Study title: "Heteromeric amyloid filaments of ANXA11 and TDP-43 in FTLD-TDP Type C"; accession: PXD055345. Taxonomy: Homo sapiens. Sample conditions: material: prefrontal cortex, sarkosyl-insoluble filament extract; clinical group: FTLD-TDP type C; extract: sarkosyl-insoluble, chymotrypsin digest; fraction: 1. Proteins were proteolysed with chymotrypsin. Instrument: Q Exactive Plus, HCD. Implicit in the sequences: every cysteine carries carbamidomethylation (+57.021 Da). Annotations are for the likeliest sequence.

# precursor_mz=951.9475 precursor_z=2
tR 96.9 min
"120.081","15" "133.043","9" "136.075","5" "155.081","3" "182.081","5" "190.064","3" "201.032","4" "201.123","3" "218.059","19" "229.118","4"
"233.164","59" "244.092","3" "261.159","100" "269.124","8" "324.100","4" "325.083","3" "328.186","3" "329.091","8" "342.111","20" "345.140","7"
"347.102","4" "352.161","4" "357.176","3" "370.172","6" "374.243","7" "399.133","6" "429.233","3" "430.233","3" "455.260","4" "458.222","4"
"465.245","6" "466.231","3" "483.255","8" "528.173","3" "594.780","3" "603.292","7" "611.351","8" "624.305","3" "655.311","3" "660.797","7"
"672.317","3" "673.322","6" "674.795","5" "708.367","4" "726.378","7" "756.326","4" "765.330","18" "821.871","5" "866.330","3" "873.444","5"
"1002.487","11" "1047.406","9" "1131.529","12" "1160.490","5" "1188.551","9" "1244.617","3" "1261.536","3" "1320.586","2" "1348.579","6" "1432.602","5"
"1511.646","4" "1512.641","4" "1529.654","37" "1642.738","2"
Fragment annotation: 120.08 = immonium F; 133.04 = immonium C(cam); 136.08 = immonium Y; 155.08 = PG internal; 182.08 = y(1)+; 190.06 = GC-CO internal; 218.06 = GC internal; 233.16 = a(2)+; 261.16 = b(2)+; 269.12 = PGN internal; 324.10 = y(2)-H2O+; 329.09 = EGC-H2O internal; 342.11 = y(2)+; 347.10 = EGC internal; 370.17 = PGNT internal; 374.24 = b(3)+; 399.13 = y(3)+; 483.26 = PGNTL internal; 528.17 = y(4)+; 611.35 = PGNTLK internal; 726.38 = b(7)-NH3+; 756.33 = y(13)-H2O++; 765.33 = y(13)++; 821.87 = y(14)++; 1047.41 = y(8)+; 1160.49 = y(9)+; 1261.54 = y(10)+; 1432.60 = y(12)+; 1511.65 = y(13)-H2O+; 1512.64 = y(13)-H2O+ isotope; 1529.65 = y(13)+; 1642.74 = y(14)+
Top candidate: IFLPGNTLKDFEEGCY 99%
Formula: C87H127N19O27S
Error: -3.4 ppm
Bond coverage: 10 of 15
Protein's organism: Homo sapiens
Measured neutral mass: 1901.880 Da
Stretches of unproven order: I1-F2, G5-N6, K9-E12